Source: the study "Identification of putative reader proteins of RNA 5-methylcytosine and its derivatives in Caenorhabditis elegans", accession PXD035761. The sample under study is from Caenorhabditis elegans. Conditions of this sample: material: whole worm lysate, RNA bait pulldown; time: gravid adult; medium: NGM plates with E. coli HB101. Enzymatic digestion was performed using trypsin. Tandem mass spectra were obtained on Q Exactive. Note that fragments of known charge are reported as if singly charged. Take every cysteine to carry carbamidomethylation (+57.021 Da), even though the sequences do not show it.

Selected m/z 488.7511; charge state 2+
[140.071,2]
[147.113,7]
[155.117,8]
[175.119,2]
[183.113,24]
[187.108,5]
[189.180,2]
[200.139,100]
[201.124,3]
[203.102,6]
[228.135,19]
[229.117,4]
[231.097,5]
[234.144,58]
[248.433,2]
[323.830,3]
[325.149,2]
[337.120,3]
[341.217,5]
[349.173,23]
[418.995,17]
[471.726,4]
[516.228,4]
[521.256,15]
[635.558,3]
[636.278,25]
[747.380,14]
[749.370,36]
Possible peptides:
#1 NLLDTAN[+0.9840]SK	0.99
Modifications: deamidation on N7
Chemical formula: C40H69N11O17
Calculated mass: 975.4873 Da
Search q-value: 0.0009
Protein: AMPK1_CBM domain-containing protein (CELE_F46H5.7, H2L049)
Protein positions: 413-421
Protein's organism: Caenorhabditis elegans
Neutral mass: 975.488 Da
Order not fixed by the main ion series: N1-L2, T5-A6
Fragment ions:
m/z 147.11: y1
m/z 200.14: a2
m/z 201.12: internal LD-CO
m/z 228.14: b2
m/z 229.12: internal LD
m/z 234.14: y2
m/z 341.22: b3
m/z 349.17: y3
m/z 521.26: y5
m/z 636.28: y6
m/z 749.37: y7